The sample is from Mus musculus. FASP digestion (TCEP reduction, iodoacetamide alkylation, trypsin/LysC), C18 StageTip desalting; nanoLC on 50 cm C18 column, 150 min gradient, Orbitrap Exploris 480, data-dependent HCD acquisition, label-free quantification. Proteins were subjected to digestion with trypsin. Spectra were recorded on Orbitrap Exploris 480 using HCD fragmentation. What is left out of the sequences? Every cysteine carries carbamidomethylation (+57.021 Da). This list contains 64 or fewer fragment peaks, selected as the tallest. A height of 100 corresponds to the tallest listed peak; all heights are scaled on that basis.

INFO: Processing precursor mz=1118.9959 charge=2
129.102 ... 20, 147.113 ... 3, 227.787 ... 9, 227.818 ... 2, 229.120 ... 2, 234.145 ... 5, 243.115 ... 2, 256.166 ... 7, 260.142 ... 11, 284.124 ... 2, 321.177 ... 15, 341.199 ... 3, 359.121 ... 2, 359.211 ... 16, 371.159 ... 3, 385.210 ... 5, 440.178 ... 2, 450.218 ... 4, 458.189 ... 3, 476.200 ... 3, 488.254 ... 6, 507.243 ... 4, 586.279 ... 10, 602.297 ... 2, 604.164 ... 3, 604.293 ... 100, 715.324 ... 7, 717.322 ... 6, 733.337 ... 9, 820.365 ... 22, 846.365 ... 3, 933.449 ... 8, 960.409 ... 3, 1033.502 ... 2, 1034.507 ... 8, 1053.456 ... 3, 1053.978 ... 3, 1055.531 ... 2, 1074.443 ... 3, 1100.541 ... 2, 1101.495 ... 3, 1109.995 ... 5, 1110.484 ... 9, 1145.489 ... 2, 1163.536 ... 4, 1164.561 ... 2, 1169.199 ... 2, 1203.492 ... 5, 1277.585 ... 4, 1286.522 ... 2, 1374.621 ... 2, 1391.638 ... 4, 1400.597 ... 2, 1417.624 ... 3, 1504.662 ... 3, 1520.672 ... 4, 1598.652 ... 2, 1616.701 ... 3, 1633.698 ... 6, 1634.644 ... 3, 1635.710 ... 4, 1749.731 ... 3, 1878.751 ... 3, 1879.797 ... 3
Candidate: MKVENDENNETLSEPGESSK
Certainty: very strong, 99%
PTMs: none; Formula: C89H145N25O40S; Monoisotopic mass: 2235.9801 Da; Mass error: -1.3 ppm; Matched intensity: 83%; Backbone bonds with an ion: 18 of 19; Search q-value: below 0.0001; Protein's organism: Mus musculus; Precursor neutral mass: 2235.977 Da
Labelled peaks:
ion	m/z
y1-H2O	129.102
y1	147.113
internal VE	229.120
y2	234.145
b2-NH3	243.115
b2	260.142
internal EPG	284.124
y3	321.177
b3-H2O	341.199
internal END	359.121
b3	359.211
internal SEPG	371.159
y4	450.218
internal VEND	458.189
b4	488.254
y5	507.243
y6-H2O	586.279
b5	602.297
y6	604.293
y7-H2O	715.324
b6	717.322
y7	733.337
y8	820.365
b7	846.365
y9	933.449
b8	960.409
y10	1034.507
b9	1074.443
prec-H2O²⁺	1109.995
prec-NH3²⁺	1110.484
y11	1163.536
b10	1203.492
y12	1277.585
b11-H2O	1286.522
y13	1391.638
b12-NH3	1400.597
b12	1417.624
b13	1504.662
y14	1520.672
b14	1633.698
y15	1635.710
y16	1749.731